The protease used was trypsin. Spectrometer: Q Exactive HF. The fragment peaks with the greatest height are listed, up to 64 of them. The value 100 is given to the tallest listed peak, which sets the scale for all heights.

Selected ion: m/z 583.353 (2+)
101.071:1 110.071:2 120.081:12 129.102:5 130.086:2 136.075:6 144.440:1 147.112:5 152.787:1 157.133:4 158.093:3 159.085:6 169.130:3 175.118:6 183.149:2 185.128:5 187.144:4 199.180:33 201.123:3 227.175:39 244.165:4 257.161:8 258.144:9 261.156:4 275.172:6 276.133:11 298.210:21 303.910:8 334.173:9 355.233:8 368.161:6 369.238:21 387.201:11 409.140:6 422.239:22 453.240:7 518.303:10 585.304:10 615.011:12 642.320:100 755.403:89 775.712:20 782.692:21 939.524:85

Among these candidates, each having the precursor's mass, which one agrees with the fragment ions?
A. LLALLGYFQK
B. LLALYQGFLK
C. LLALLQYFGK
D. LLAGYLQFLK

A, i.e. LLALLGYFQK. How many b and y ions match? 9 for A, 5 for B, 6 for C and 6 for D.

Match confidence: secure
Assignments: 642.320 y_5; 755.403 y_6; 939.524 y_8; 227.175 b_2; 199.180 a_2; 422.239 y_3; 298.210 b_3; 120.081 immonium F; 276.133 int FQ; 518.303 y_9-NH3++; 585.304 y_4; 258.144 y_2-NH3; 334.173 int LGY; 257.161 y_2-H2O; 355.233 int ALLG; 275.172 y_2; 136.075 immonium Y; 368.161 int GYF; 129.102 y_1-H2O; 147.112 y_1; 185.128 int LA; 157.133 int LA-CO; 130.086 y_1-NH3; 101.071 immonium Q